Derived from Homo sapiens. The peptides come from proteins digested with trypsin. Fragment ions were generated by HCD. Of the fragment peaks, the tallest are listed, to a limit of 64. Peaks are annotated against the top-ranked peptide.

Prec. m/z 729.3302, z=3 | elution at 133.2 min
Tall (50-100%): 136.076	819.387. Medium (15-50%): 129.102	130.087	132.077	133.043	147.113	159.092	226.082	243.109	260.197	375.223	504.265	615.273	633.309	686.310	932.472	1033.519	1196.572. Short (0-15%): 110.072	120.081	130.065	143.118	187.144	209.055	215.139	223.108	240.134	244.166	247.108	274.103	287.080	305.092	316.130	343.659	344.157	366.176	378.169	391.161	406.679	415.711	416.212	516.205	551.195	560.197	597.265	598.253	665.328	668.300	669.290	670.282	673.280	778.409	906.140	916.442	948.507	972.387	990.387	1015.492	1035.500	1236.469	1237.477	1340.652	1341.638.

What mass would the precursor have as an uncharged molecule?
2184.969 Da, i.e. (m/z − 1.00728) × 3.

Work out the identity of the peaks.
ion	m/z
y1 +K	147.11
y2 +L	260.20
y3 +D	375.22
y4 +E	504.27
y5 +E	633.31
y6 +W	819.39
y7 +L	932.47
y8 +T	1033.52
b2 +NQ	243.11
b3 +T	344.16
b5 +GD	516.21
b6 +V	615.27
b7 +A	686.31
b10 +C(+57.02)GS	990.39
y1-H2O	129.10
y1-NH3	130.09
b2-NH3	226.08
b6-H2O	597.27
b7-H2O	668.30
b7-NH3	669.29
b10-H2O	972.39
b12-NH3	1237.48
internal-TL-CO	187.14
internal-TL	215.14
internal-TGD	274.10
internal-C(+57.02)GS-H2O	287.08
internal-C(+57.02)GS	305.09
internal-WE	316.13
internal-WEED	560.20
immonium C(cam)	133.04
immonium Y	136.08
immonium W	159.09

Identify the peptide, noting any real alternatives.
NQTGDVAC(+57.02)GSYTLWEEDLK
Probability correct: 0.99

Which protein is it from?
Cytosolic beta-glucosidase (GBA3, Q9H227), residues 46 to 64.